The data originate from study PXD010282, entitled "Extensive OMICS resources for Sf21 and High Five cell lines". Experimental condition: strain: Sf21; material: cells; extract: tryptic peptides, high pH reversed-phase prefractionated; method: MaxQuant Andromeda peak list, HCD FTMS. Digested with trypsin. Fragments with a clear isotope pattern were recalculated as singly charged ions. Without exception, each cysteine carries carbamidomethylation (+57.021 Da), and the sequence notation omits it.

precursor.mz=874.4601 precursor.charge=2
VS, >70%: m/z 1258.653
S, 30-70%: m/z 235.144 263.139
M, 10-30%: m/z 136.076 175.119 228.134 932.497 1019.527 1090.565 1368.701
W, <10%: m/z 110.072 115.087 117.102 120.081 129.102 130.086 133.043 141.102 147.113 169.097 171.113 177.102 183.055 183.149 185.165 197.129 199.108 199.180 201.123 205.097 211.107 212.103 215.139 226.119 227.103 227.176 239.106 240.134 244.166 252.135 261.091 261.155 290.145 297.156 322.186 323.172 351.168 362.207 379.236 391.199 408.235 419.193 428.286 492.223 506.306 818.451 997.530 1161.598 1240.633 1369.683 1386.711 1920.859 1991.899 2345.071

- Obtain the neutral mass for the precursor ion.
  (m/z − 1.00728) × 2 = 1746.906 Da.

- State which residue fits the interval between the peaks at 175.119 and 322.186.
  gap=147.067; residue=phenylalanine (F); residue mass=147.068

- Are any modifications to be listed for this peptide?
  No reportable modification.

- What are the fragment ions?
  * 175.119 = y1
* 322.186 = y2
* 506.306 = y4
* 818.451 = y7
* 932.497 = y9
* 1019.527 = y10
* 1090.565 = y11
* 1161.598 = y12
* 1258.653 = y13
* 1386.711 = y14
* 263.139 = b2
* 362.207 = b3
* 1240.633 = y13-18
* 1368.701 = y14-18
* 1369.683 = y14-17
* 235.144 = a2
* 141.102 = internal PA-28
* 169.097 = internal PA
* 212.103 = internal GGP
* 226.119 = internal QP
* 228.134 = internal VQ
* 240.134 = internal PAA
* 297.156 = internal QPA
* 391.199 = internal YVQ
* 120.081 = immonium F
* 136.076 = immonium Y

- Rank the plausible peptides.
  VYVQPAASGGPQSAIFR (confidence 99%)

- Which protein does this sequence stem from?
  Tyrosine-protein kinase receptor (LOC118276329, A0A9R0ECC8, Spodoptera frugiperda), residues 1105 to 1121 (not unique: other genes encoding it, 1).

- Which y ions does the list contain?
  y1, y2, y4, y7, y9, y10, y11, y12, y13 and y14.

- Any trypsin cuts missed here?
  Missed sites: 0.